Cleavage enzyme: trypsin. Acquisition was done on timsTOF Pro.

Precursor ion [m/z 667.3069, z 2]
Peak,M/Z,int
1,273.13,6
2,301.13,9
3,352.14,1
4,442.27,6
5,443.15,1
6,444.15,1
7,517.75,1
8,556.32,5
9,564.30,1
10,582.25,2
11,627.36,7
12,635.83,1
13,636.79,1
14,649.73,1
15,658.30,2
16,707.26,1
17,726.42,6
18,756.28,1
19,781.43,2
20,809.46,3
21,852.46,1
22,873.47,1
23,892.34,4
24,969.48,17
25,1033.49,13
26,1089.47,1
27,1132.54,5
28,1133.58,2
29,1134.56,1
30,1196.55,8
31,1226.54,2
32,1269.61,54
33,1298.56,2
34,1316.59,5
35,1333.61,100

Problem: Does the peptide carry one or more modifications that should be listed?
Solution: Modified: yes (carbamidomethylation on C3 and oxidation on M4).

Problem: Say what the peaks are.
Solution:
y4 442.27
y5 +N 556.32
y6 +A 627.36
y7 +V 726.42
y9 +C[Carbamidomethyl]M[Oxidation] 1033.49
y10 +Y 1196.55
b2 +HY 301.13
b5 +C[Carbamidomethyl]M[Oxidation]V 707.26
b7 +AN 892.34
y8-CH4SO 809.46
y9-CH4SO 969.48
y10-CH4SO 1132.54
b3-H2O 443.15
a2 273.13
p-H2O^2 658.30
p 1333.61

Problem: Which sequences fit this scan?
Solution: HYC[Carbamidomethyl]M[Oxidation]VANPVAR
How sure: 99%

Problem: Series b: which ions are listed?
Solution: b2, b5 and b7.

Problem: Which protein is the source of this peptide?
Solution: Major vault protein (MVP, Q3SYU9), residues 57 to 67.

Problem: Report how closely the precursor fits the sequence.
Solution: The calculated value is m/z 667.3106, and the resulting error is -5.6 ppm.

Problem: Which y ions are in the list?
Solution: y4, y5, y6, y7, y9 and y10.